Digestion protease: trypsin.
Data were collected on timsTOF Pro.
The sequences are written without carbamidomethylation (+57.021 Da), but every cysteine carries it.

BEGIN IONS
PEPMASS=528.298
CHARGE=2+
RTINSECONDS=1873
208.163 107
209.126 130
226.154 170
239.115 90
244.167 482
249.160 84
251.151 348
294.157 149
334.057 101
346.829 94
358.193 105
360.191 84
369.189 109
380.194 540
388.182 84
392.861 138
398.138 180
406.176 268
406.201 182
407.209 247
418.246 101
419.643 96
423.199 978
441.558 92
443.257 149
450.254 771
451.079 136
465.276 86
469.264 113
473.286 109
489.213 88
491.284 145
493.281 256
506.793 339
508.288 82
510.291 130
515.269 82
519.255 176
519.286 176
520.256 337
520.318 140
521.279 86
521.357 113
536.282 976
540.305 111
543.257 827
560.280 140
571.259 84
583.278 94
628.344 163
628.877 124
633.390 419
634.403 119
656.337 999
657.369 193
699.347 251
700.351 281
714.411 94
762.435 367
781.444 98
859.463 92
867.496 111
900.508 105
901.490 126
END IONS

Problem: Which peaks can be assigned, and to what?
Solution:
244.167,y2
520.318,y4
633.390,y5
762.435,y6
450.254,y7^2
294.157,b2
423.199,b3
536.282,b4
699.347,b5
226.154,y2-H2O
508.288,a4
519.286,precursor-H2O^2
380.194,int(HEL)
406.201,int(ELY)
543.257,int(HELY)

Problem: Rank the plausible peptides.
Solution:
1. (carb)-IHELYLPK - good, 90%

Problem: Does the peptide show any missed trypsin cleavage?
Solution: Count: 0.

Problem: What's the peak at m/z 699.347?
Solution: m/z 699.347 is due to b5, that is, the first 5 residues (IHELY), charge 1+.

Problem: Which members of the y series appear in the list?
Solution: y2, y4, y5, y6 and y7.